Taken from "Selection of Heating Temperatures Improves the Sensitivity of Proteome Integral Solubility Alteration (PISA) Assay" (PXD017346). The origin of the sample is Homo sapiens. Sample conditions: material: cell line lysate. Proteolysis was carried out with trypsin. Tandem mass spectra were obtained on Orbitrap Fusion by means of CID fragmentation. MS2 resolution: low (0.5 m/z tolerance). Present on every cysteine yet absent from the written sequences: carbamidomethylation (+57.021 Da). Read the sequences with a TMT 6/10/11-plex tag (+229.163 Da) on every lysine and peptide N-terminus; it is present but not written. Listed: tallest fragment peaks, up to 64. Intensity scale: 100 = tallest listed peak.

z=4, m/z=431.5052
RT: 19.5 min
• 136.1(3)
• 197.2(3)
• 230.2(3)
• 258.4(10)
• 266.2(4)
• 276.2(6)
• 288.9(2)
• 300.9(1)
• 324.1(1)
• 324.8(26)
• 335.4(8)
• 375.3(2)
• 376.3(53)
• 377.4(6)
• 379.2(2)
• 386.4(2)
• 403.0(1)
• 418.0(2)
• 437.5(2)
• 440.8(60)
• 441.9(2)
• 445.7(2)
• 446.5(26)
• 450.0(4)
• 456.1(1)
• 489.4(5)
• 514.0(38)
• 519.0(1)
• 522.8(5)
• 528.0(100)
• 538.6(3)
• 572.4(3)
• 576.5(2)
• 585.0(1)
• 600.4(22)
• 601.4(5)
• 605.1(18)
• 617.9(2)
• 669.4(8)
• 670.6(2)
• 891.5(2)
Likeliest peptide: RFDVSGYPT(-18.01)LK, toss-up, 45%; RFDVSGYPT(-18.01)IK, toss-up, 45%
The sequence fits with Ile and with Leu.
Precursor neutral mass: 1721.992 Da
Interpreted peaks for the leading candidate: immonium Y at 136.1 | b2-H2O++ at 258.4 | b3++ at 324.8 | y4++ at 335.4 | y1 at 376.3 | y1 M+1 at 377.4 | b5++ at 418.0 | b6++ at 446.5 | y2 at 489.4 | b7++ at 528.0 | y8++ at 538.6 | y3 at 572.4 | y4 or y10++ at 669.4 | b6 at 891.5